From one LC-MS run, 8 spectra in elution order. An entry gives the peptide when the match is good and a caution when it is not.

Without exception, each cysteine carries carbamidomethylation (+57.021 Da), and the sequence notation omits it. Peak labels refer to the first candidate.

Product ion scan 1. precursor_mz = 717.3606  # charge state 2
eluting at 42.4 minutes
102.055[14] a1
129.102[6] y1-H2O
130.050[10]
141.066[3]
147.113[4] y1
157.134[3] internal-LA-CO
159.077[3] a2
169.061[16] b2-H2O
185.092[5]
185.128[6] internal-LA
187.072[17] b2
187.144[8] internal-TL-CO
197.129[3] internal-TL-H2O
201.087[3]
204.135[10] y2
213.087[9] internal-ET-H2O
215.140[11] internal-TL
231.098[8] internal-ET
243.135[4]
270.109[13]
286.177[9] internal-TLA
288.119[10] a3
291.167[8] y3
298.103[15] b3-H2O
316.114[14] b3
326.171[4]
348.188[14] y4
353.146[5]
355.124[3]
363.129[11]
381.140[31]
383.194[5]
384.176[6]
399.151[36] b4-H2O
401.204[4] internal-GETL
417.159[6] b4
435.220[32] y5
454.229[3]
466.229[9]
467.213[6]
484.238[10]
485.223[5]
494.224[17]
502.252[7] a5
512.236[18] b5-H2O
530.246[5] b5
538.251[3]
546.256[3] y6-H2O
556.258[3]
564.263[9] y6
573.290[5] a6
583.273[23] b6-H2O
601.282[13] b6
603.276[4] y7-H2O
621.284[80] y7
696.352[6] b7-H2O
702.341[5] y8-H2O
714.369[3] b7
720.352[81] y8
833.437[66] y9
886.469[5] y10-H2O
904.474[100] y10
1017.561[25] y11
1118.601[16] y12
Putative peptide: EGETLAIVGESGSGK
Probability correct: 95%
Could also be: EGETLALVGESGSGK 5%
These differ only by I and L, which have the same mass.
Formula: C59H100N16O25
Cleavages seen: 13 of 14
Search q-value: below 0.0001

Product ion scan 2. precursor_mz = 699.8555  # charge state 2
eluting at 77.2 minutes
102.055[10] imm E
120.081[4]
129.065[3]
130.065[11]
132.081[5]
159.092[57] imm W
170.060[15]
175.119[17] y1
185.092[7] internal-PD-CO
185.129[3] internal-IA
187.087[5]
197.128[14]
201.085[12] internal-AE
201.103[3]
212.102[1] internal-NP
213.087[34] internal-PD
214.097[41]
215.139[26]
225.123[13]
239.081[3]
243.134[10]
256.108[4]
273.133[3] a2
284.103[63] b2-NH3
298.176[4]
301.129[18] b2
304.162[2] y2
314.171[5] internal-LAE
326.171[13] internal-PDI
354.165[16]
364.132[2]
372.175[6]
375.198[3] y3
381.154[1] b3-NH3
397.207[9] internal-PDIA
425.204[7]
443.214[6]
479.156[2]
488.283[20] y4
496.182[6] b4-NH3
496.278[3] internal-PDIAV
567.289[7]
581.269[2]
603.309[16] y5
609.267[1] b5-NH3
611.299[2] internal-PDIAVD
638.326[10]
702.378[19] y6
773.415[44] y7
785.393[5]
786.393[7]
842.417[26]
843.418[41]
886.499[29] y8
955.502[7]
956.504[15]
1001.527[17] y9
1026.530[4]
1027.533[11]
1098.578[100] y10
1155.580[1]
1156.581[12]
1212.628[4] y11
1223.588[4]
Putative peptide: WNPDIAVDLAER
Probability correct: 99%
Could also be: none
Formula: C62H95N17O20
Cleavages seen: 11 of 11
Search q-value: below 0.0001
Probably co-isolated: EIEALGFAGSTFR (2+), giving b2 243.134, b3 372.175, b4 443.214, y5 567.289, y6 638.326, y7 785.393, y8 842.417, y9 955.502, y10 1026.530, y11 1155.580, b12 1223.588

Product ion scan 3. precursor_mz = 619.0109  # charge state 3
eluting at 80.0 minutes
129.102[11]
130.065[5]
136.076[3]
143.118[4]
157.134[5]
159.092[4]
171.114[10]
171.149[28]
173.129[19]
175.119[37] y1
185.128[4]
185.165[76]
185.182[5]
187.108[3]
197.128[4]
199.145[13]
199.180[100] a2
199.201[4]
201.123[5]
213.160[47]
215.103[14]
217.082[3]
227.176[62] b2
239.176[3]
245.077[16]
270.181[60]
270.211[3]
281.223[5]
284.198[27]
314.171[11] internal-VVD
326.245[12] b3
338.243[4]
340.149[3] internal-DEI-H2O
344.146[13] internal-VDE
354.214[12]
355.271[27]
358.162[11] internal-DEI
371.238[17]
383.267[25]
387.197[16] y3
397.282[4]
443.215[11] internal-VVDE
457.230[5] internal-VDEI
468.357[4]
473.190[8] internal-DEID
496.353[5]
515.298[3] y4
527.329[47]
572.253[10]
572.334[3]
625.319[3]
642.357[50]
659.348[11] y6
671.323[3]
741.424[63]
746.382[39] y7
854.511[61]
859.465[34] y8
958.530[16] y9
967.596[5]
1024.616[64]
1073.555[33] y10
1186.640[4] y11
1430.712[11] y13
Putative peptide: LIVVDEIDVLSSGKPDR
Probability correct: 99%
Could also be: none
Formula: C81H139N21O28
Cleavages seen: 12 of 16
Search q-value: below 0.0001
Probably co-isolated: VLGLLVDGVPVR (2+), giving b2 213.160, b3 270.181, y3 371.238, b4 383.267, b5 496.353, y5 527.329, y6 642.357, y7 741.424, y8 854.511, y9 967.596, y10 1024.616

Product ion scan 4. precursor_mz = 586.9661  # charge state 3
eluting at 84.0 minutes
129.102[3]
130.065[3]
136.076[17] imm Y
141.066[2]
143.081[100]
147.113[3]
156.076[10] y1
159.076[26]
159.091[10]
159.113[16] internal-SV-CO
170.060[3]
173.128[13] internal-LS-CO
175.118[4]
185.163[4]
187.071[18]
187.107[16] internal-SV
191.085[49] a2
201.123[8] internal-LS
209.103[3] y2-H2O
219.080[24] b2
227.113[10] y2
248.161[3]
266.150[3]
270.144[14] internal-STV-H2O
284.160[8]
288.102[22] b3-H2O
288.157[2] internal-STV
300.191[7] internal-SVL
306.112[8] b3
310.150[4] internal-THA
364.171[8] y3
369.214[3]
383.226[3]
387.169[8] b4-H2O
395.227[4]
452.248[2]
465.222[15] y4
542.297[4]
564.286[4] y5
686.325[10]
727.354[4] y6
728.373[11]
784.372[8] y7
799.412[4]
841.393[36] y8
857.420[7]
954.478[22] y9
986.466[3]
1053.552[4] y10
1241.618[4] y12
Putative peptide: SMSVLSTVLGGYVTHAH
Probability correct: 99%
Could also be: none
Formula: C77H123N21O24S
Cleavages seen: 13 of 16
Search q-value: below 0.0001

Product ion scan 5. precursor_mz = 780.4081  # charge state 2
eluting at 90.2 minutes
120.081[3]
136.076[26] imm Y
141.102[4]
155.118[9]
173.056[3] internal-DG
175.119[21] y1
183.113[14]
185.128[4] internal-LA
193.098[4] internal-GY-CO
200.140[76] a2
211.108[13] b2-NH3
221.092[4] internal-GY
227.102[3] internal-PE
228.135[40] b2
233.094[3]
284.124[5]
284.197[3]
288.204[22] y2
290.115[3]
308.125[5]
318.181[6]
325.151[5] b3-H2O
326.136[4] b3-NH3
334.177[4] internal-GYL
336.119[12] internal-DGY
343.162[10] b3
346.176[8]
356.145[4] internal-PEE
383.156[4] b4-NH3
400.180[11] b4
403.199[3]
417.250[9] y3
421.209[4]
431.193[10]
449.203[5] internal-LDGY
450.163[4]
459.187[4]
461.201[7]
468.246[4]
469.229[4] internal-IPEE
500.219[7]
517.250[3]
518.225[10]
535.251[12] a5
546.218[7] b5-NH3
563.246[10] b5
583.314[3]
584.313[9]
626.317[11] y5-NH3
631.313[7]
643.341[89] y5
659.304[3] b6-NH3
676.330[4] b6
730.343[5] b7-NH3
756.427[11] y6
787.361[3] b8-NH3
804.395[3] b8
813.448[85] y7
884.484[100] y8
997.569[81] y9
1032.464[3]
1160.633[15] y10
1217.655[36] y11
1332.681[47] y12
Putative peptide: NLDGYLAGIPEELR
Probability correct: 99%
Could also be: none
Formula: C69H110N18O23
Cleavages seen: 11 of 13
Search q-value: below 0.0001

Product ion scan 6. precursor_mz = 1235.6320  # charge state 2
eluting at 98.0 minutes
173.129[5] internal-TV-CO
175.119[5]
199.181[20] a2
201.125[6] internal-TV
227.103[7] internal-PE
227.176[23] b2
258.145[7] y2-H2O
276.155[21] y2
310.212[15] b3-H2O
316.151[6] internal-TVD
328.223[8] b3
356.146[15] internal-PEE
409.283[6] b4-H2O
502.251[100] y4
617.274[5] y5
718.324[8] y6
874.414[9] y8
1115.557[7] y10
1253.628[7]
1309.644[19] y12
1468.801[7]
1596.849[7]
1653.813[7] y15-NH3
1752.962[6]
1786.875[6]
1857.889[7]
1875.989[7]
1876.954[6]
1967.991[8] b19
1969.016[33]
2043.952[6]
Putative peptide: LITVDAADTFLGHLQGVTDPEEK at M+1
Probability correct: 85%
Could also be: LITVDAADTFLGHLEGVTDPEEK 5%
More than one peptide fits the precursor and some of the fragments.
Formula: C109H173N27O38
Cleavages seen: 9 of 22

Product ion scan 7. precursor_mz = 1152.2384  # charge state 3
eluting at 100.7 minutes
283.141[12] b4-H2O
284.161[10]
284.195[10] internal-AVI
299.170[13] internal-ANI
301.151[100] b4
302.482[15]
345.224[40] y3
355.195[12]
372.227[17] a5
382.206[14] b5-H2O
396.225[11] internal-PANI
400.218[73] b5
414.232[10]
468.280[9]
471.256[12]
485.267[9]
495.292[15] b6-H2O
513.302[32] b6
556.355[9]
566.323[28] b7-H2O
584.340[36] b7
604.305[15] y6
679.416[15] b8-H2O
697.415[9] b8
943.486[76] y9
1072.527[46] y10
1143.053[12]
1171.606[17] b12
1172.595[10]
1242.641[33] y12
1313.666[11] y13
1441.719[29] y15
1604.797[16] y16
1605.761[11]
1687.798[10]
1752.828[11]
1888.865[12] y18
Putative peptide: TGAAVIALMEVDPANIHM[Oxidation]YGAAAVEPLEGSDAVR
Probability correct: 70%
Could also be: TGAAVIALM[Oxidation]EVDPANIHMYGAAAVEPLEGSDAVR 20%
The doubt is over which residue is modified.

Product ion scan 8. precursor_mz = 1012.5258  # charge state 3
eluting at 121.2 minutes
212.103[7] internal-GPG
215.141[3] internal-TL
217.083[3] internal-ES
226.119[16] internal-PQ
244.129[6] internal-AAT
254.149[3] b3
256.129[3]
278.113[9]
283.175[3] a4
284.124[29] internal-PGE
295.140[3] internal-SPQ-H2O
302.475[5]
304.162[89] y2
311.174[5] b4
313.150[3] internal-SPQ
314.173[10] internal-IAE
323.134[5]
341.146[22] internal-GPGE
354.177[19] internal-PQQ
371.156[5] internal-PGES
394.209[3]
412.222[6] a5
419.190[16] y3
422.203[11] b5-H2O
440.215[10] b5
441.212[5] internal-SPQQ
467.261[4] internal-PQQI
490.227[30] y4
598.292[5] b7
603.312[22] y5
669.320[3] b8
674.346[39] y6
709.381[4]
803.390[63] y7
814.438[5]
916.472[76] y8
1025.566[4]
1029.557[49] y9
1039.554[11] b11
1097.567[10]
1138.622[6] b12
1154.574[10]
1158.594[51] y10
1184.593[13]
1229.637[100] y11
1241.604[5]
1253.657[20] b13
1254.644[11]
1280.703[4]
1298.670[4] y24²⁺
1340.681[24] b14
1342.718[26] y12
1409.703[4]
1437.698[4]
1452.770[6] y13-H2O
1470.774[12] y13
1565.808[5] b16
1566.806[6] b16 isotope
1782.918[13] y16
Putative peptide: VGPGESAATLRVDSPQQIAELLEALADER
Probability correct: 99%
Could also be: none
Formula: C129H215N37O47
Cleavages seen: 21 of 28
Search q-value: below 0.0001

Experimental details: Derived from Microbacterium sp. Proteolytic enzyme: trypsin. The mass spectrometer was Q Exactive HF.